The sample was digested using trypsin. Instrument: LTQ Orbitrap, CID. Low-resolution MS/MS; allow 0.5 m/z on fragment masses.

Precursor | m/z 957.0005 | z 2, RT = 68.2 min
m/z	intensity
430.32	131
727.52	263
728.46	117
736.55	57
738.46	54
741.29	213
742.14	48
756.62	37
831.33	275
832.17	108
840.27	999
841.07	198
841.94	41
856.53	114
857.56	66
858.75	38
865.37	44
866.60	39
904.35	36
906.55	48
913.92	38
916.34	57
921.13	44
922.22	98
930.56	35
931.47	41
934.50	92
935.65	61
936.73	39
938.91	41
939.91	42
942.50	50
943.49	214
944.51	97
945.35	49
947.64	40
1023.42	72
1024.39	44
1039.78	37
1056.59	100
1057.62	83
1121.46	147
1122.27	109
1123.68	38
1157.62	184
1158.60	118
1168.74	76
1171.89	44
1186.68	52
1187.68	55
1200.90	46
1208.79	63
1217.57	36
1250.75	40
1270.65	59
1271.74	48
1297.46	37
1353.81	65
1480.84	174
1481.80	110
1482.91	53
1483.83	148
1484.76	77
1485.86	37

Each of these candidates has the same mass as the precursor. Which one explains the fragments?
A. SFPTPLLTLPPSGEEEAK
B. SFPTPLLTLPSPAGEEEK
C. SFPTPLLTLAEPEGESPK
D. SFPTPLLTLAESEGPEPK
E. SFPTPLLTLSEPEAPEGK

Option E.

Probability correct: 99%
Peaks accounted for: {"y4": 430.32, "y7": 727.52, "b7-H2O": 738.46, "y14(2+)": 741.29, "b7": 756.62, "y16(2+)": 840.27, "y8": 856.53, "b8": 857.56, "b8 13C": 858.75, "y9": 943.49, "y9 13C": 944.51, "y10": 1056.59, "y11": 1157.62, "y11 13C": 1158.60, "b11-H2O": 1168.74, "b11": 1186.68, "y12": 1270.65, "y12 13C": 1271.74, "y14": 1480.84, "y14 13C": 1481.80, "b14": 1483.83, "b14 13C": 1484.76}